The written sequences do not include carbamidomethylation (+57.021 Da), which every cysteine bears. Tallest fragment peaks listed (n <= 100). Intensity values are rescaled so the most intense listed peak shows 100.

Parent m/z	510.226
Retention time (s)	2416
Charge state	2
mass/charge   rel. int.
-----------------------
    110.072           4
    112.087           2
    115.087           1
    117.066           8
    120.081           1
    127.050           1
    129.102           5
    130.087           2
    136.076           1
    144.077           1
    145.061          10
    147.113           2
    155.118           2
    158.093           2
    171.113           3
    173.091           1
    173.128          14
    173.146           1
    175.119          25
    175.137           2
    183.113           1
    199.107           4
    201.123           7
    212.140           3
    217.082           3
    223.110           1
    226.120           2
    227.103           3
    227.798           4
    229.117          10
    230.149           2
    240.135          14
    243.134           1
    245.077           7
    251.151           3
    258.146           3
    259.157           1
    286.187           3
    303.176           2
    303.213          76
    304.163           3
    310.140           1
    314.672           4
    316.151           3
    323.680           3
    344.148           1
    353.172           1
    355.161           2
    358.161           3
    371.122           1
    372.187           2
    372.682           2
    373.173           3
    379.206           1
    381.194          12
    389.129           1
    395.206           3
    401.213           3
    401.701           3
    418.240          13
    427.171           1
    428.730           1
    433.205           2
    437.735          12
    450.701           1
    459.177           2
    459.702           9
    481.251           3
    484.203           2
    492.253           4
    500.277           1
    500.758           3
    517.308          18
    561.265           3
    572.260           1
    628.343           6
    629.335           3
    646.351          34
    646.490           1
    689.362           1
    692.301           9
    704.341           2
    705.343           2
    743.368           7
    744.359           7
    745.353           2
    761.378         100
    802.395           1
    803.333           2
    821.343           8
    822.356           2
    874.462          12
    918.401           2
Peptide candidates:
1. TPEMQEER	90%
Modifications: none | Calculated mass: 1018.4390 Da | Matched intensity: 13% | Backbone bonds with an ion: 7 of 7 | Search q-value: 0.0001 | Order not fixed by the main ion series: none
Ion assignments:
- Imm-R-NH3, 112.087
- y1-NH3, 158.093
- a2, 171.113
- y1, 175.119
- b2, 199.107
- y2, 304.163
- b3-H2O, 310.140
- y3, 433.205
- y7-H2O^2, 450.701
- y7^2, 459.702
- y4, 561.265
- y5, 692.301
- y6-H2O, 803.333
- y6, 821.343
- y7, 918.401
Probable second peptide in the scan: GSIDEVDKR, 2+, precursor 509.76. Ions: b2 145.061, b3 258.146, y2 303.213, b4 373.173, y3 418.240, y4 517.308, y5 646.351, y6 761.378, y7 874.462

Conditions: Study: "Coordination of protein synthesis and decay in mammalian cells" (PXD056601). The sample derives from Mus musculus. FASP digestion (TCEP reduction, iodoacetamide alkylation, trypsin/LysC), C18 StageTip desalting; nanoLC on 50 cm C18 column, 150 min gradient, Orbitrap Exploris 480, data-dependent HCD acquisition, label-free quantification. The proteins underwent trypsin digestion. The fragmentation method was HCD, and the measurements were made on Orbitrap Exploris 480.